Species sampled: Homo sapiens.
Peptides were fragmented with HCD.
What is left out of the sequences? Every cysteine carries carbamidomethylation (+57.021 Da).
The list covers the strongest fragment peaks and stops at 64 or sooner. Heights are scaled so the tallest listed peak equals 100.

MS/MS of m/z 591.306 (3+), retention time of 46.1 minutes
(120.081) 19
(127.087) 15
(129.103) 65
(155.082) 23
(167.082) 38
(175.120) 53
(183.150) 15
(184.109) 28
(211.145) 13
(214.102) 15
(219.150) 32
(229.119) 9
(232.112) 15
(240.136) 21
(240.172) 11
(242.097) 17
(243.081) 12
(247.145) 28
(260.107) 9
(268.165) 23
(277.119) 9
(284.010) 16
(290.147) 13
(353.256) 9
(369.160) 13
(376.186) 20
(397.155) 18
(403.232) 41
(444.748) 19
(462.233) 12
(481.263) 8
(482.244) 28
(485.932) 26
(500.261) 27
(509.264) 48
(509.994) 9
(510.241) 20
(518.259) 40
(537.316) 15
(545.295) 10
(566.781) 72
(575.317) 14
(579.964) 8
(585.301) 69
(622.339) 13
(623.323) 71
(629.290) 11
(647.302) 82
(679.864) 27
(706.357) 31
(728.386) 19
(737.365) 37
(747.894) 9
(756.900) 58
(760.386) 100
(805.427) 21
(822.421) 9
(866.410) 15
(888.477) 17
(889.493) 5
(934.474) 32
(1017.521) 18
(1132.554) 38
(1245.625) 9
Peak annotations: y1 +R (175.120), y2 +D (290.147), y3 +I (403.232), y4 +D (518.259), y5 +E (647.302), y6 +L (760.386), y7 +K (888.477), y7^2 (444.748), y8 +E (1017.521), y8^2 (509.264), y9 +D (1132.554), y9^2 (566.781), y10 +I (1245.625), y10^2 (623.323), y11^2 +L (679.864), y12^2 +P (728.386), y12^3 (485.932), y13^2 +G (756.900), y14^2 +M (822.421), b2 +QM (260.107), y5-H2O (629.290), y8-H2O^2 (500.261), y13-H2O^2 (747.894), b2-H2O (242.097), b2-NH3 (243.081), b4-NH3 (397.155), b5-NH3 (510.241), b6-H2O (622.339), b7-H2O (737.365), b8-H2O (866.410), a2 (232.112), precursor-H2O^3 (585.301), internal GP-CO (127.087), internal GP (155.082), internal PL-CO (183.150), internal PL (211.145), internal ID (229.119), internal GPL (268.165)
Sequence: QMGPLIDEKLEDIDR (near certain, 99%)
Modified residues: none
Intensity explained: 69%
Bonds covered: 14 of 14
Order taken from the database: none